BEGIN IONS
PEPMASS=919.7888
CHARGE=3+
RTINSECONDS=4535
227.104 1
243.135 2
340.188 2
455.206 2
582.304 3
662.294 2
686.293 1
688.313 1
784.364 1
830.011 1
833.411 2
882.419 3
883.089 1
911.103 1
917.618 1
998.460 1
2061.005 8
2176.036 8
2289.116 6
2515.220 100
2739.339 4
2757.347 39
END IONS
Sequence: IEPELDGSSPVTSHDSSTNGLINFIK - toss-up
Measured neutral mass: 2756.345 Da
Identified fragments: 2515.22 is y24+, 2757.35 is precursor+, 2061.01 is y20+, 2176.04 is y21+, 2289.12 is y22+, 582.30 is b5+, 243.14 is b2+, 340.19 is b3+

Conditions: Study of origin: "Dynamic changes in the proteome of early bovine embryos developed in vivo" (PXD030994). The sample under study is from Bos taurus. The sample: strain: Holstein (donor dams); material: pooled embryos; setting: developed in vivo; time: blastocyst. Protease used: trypsin. Note that the instrument was timsTOF Pro.